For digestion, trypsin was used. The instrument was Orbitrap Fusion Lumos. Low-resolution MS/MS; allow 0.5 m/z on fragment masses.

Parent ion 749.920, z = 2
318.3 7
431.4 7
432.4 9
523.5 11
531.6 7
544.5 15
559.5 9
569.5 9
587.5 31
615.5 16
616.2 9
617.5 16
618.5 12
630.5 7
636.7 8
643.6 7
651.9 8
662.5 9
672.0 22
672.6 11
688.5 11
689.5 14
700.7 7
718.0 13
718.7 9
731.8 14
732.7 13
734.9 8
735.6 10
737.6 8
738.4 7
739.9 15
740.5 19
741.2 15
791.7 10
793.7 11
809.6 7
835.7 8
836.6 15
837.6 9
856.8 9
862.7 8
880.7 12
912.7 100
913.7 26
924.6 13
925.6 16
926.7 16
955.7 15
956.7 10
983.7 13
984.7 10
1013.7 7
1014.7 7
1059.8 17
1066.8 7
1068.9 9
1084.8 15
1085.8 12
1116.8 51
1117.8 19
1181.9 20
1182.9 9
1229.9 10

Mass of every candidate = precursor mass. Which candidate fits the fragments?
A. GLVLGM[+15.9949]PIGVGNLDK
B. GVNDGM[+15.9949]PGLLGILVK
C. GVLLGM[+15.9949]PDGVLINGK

Answer: C

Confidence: 99%
Marked peaks:
- y3, 318.3
- y4, 431.4
- y5, 544.5
- b6-H2O, 569.5
- b6, 587.5
- y6, 643.6
- y7, 700.7
- precursor-H2O++, 741.2
- y9, 912.7
- y9 13C, 913.7
- b10, 955.7
- b10 13C, 956.7
- y10, 1059.8
- b11, 1068.9
- y11, 1116.8
- y11 13C, 1117.8
- b12, 1181.9
- b12 13C, 1182.9
- y12, 1229.9